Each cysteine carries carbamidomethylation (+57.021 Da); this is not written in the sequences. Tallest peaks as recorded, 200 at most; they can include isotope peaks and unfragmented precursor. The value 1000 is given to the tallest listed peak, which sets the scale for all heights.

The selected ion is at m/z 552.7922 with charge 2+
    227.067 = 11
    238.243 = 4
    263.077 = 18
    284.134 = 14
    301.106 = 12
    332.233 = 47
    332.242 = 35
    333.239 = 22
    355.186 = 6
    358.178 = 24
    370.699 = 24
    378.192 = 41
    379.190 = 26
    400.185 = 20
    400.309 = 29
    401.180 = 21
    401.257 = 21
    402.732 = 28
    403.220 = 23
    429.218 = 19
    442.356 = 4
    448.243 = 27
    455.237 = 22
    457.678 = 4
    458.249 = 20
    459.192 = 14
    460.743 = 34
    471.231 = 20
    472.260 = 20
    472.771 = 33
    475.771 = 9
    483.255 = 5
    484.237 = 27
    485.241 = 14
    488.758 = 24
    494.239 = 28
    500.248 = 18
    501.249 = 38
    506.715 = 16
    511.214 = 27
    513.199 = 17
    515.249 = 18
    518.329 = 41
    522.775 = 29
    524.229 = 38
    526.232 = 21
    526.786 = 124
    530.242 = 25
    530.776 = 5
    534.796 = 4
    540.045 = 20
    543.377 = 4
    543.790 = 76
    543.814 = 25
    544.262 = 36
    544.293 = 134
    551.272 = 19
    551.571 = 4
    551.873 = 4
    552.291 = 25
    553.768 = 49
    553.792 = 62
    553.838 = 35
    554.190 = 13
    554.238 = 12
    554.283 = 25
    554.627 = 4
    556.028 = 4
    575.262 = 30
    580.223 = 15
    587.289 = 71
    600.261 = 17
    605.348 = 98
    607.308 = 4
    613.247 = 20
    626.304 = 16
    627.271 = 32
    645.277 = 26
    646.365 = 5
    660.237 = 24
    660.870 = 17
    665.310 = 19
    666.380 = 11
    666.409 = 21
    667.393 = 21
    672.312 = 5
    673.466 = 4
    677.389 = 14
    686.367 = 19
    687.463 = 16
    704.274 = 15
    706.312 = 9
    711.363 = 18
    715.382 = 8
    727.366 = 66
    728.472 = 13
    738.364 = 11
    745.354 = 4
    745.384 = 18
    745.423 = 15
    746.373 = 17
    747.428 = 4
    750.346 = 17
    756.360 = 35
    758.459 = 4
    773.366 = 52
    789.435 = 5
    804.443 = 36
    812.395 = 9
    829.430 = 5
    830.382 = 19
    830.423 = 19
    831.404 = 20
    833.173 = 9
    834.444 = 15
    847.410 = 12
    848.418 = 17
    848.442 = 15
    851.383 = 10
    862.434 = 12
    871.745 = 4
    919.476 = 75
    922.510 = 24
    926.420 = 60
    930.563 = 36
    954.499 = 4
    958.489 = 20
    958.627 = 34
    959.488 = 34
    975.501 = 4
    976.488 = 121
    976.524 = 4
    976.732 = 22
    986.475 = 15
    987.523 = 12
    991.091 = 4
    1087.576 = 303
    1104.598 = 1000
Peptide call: KGDGAASWGKK
Posterior probability: 0.99
Alternatives: none found
Calculated monoisotopic mass: 1103.5724 Da | Precursor error: -2.3 ppm | Cleavages seen: 10 of 10 | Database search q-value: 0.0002
Ion assignments:
- 1104.598: parent
- 544.293: parent-NH3^2
- 976.488: y10
- 605.348: y5
- 543.790: parent-H2O^2
- 919.476: y9
- 587.289: b7
- 773.366: b8
- 332.233: y3
- 804.443: y8
- 959.488: y10-NH3
- 402.732: y8^2
- 358.178: b4
- 488.758: y10^2
- 333.239: y3 13C
- 958.489: b10
- 472.260: a6
- 471.231: b10-NH3^2
- 429.218: b5
- 830.382: b9
- 500.248: b6
- 747.428: y7

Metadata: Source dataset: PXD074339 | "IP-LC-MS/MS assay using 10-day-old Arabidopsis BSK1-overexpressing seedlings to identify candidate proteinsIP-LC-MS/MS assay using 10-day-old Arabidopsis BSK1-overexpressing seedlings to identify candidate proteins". The sample is from Arabidopsis thaliana. Recorded for this sample: material: seedlings; time: 10 days; extract: anti-GFP immunoprecipitation. Enzyme: trypsin. Spectra from timsTOF Pro, fragmentation method CID.